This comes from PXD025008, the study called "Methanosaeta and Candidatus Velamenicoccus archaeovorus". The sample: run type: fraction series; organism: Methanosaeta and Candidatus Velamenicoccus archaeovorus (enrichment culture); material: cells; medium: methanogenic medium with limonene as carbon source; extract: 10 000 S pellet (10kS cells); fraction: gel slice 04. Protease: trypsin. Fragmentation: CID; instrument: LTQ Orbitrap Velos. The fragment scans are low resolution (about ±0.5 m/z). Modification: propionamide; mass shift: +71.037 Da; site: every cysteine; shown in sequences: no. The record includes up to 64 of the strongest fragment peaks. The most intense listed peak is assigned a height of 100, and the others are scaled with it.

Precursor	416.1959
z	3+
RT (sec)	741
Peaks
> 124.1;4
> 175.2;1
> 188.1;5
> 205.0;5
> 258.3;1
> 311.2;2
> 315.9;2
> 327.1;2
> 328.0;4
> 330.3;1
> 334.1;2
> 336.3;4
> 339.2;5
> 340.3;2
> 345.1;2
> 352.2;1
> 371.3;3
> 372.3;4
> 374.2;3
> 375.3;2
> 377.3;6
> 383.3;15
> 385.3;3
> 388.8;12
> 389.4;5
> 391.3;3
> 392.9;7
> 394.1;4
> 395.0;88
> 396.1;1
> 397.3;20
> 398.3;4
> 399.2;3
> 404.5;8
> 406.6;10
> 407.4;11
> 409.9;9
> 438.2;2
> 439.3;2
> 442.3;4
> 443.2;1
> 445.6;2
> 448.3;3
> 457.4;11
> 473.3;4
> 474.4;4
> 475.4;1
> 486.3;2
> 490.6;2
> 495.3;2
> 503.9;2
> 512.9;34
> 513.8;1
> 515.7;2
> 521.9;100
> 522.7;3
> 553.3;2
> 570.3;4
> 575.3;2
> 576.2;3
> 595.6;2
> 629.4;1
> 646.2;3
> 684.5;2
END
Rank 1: GM[+15.9949]EELTQASHK
Assignment confidence: near certain
Elemental formula: C50H83N15O20S; Theoretical neutral mass: 1245.5660 Da; Mass error: -0.1 ppm; Matched intensity: 42%; Observed mass: 1245.566 Da; Residues whose order the peaks leave open: S9-K11
Peak annotations:
521.9 → y9^2
512.9 → y9-18^2
397.3 → y10^3
457.4 → y8^2
392.9 → y7^2
205.0 → b2
442.3 → y4
336.3 → y6^2
570.3 → y5
371.3 → y3
576.2 → b5
443.2 → y4 isotope